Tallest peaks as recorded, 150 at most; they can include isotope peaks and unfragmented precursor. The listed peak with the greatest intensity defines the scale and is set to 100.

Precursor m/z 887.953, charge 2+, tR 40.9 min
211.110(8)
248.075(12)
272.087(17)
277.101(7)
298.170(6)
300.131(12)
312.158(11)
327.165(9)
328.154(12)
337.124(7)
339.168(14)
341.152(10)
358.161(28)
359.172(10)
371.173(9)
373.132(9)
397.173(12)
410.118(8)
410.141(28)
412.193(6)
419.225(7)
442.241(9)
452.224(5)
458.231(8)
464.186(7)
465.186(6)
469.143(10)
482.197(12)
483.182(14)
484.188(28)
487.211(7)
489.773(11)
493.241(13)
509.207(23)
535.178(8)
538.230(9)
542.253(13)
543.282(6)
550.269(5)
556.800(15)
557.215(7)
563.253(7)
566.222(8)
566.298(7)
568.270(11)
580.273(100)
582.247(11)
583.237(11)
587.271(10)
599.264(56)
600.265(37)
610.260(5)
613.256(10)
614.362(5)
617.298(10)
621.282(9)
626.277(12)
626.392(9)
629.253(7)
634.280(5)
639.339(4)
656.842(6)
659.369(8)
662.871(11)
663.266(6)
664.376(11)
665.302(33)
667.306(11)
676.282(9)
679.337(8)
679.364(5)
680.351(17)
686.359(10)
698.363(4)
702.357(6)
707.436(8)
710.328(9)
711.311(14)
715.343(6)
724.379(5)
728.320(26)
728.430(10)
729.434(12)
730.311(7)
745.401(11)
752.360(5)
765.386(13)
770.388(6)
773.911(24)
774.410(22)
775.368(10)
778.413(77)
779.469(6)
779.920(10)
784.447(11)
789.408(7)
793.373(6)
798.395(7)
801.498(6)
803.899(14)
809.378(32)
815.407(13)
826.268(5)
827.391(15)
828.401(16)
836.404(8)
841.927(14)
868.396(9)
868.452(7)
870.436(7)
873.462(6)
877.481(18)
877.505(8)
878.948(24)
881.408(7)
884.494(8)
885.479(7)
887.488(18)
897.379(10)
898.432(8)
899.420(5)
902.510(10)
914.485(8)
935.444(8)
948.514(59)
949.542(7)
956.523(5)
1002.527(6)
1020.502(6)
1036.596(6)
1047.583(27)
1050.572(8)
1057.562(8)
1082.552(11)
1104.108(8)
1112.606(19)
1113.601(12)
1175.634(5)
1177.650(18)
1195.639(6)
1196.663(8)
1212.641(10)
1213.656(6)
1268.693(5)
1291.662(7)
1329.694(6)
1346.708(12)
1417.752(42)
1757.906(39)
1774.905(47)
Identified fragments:
* 211.110 = b2-H2O+
* 300.131 = internal-GNQ
* 358.161 = b3+
* 493.241 = y5+
* 563.253 = y6-NH3+
* 580.273 = y6+
* 582.247 = b6-H2O+
* 583.237 = b6-NH3+
* 679.337 = y7+
* 728.320 = b7+
* 765.386 = y16-NH3++
* 773.911 = y16++
* 774.410 = y16++ iso1
* 778.413 = y8+
* 809.378 = b8-H2O+
* 827.391 = b8+
* 828.401 = b8+ iso1
* 870.436 = a9+
* 877.481 = y9+
* 878.948 = precursor-H2O++
* 881.408 = b9-NH3+
* 898.432 = b9+
* 948.514 = y10+
* 1047.583 = y11+
* 1175.634 = y12+
* 1195.639 = b12+
* 1329.694 = y14-NH3+
* 1346.708 = y14+
* 1417.752 = y15+
* 1774.905 = precursor+
Sequence: EVEAGNQVAVVVSAMSGK (prob. 99%)
Modified residues: none
Elemental formula: C74H127N21O27S
Calculated monoisotopic mass: 1773.8931 Da
Backbone bonds with an ion: 11 of 17
From protein: Aspartokinase (BruAb1_1850, Q57B20)
Location: 29-46
Taxon: Brucella abortus
Measured neutral mass: 1773.891 Da
Residues whose order the peaks leave open: E1-V2, G5-N6, A14-K18
Likely co-fragmented peptide: DMYVGVPTVIGANGVER, 2+, precursor 888.95. Ions: b3+ 410.141, b4+ 509.207, y7+ 702.357, y11+ 1112.606, y13+ 1268.693

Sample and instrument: The origin of the sample is Brucella abortus. Conditions of this sample: material: cell lysate; extract: Strep-tag affinity pull-down of MpcA (MagStrep XT beads). Proteins were digested with trypsin. The mass spectrometer used for acquisition was timsTOF Pro.